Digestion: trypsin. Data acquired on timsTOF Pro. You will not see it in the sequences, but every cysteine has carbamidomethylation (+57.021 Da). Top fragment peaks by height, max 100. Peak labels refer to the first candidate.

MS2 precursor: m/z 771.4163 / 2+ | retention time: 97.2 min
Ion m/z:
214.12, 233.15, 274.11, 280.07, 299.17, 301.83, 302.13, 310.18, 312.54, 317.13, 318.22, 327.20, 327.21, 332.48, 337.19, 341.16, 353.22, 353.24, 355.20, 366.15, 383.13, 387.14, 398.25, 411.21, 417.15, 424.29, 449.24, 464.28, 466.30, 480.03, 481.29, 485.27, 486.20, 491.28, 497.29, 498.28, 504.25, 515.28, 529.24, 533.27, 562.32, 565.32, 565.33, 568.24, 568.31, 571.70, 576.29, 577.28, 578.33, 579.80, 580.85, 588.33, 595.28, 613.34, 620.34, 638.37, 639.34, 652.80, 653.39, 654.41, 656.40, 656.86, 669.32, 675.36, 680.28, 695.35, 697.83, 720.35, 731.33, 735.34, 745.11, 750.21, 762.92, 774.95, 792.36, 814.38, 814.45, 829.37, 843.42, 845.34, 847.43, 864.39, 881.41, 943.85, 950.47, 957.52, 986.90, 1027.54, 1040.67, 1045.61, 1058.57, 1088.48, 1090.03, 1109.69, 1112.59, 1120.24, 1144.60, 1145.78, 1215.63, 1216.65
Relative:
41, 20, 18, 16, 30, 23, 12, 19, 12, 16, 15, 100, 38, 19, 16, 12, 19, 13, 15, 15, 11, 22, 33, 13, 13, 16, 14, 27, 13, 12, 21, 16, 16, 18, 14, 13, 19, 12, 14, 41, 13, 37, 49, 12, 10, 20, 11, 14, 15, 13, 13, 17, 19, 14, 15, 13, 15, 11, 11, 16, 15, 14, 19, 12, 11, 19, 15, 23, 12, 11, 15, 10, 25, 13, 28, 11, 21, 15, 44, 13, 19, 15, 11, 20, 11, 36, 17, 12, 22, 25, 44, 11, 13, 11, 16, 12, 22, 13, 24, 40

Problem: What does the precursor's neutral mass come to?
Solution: By the relation M = (m/z − 1.00728) × 2, M is 1540.818 Da.

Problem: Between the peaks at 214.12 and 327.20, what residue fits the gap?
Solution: Between the peaks lies a gap of 113.08, matching leucine or isoleucine (L/I), for which the residue mass is 113.08.

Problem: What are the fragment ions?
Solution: 464.28 y4, 565.33 y5, 843.42 y7, 1144.60 y10, 1215.63 y11, 214.12 b2, 327.20 b3, 398.25 b4, 485.27 b5, 310.18 b3-NH3, 568.31 b6-H2O, 762.92 prec-NH3 2+, 299.17 int NLA

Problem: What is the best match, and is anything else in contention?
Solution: {"VNLASTIYDTFIGK": "99%"}

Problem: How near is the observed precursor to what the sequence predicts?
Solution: Calc. m/z 771.4141, error +2.8 ppm.